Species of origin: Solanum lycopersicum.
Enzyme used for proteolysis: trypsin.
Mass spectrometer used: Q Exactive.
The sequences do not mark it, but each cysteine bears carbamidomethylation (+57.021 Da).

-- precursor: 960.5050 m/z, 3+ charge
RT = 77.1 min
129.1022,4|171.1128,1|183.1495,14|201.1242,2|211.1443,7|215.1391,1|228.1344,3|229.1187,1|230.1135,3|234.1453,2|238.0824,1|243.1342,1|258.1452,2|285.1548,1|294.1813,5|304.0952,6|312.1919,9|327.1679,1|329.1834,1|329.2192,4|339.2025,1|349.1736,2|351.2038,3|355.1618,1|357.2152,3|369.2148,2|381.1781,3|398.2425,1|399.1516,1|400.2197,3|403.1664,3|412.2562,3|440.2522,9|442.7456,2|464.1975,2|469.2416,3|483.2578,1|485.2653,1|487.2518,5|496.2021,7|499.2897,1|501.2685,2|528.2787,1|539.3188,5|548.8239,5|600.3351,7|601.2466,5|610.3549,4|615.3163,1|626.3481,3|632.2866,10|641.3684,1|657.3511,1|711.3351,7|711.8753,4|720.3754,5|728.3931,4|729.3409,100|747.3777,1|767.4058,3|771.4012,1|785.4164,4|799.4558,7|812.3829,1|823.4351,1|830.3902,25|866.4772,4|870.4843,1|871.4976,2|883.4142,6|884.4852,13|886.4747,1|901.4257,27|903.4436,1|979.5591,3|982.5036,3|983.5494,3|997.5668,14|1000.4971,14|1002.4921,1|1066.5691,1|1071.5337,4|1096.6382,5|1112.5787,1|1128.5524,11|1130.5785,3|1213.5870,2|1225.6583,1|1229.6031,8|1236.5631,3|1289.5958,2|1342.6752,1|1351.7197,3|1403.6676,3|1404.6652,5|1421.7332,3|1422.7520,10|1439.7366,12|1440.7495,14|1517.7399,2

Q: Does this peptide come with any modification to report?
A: No, none.

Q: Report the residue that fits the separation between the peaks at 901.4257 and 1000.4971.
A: The gap is 99.0714, which matches valine (V), residue mass 99.0684.

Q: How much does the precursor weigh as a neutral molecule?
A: 2878.493 Da; that is (m/z − 1.00728) times 3.

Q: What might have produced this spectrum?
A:
#1 ISGVSGVGAGVIVEGSAPITGAVATPPADDSK, very high, 99%

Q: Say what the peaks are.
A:
129.10,y1-H2O
171.11,int(AV)
183.15,int(PI-CO)
201.12,b2
211.14,int(PI)
215.14,int(IT)
228.13,int(VGA)
229.12,int(VE)
230.11,int(TGA)
234.15,y2
258.15,b3
285.15,int(GVGA)
294.18,int(PIT-H2O)
312.19,int(PIT)
329.18,int(TGAV)
329.22,a4
339.20,b4-H2O
349.17,y3
357.22,b4
369.21,int(SAPI)
381.18,int(PPAD)
399.15,int(PADD)
440.25,int(PITGA)
464.20,y4
483.26,b6-H2O
496.20,int(PPADD)
501.27,b6
539.32,int(PITGAV)
600.34,b7
632.29,y6
657.35,b8
711.34,y7-H2O
720.38,y15++
728.39,b9
729.34,y7
747.38,y16-NH3++
767.41,b10-H2O
785.42,b10
812.38,y8-H2O
830.39,y8
866.48,b11-H2O
883.41,y9-H2O
884.49,b11
901.43,y9
979.56,b12-H2O
997.57,b12
1000.50,y10
1071.53,y11
1096.64,b13
1128.55,y12
1229.60,y13
1342.68,y14
1351.72,b16-H2O
1421.73,y15-H2O
1422.75,b17-H2O
1439.74,y15
1440.75,y15 isotope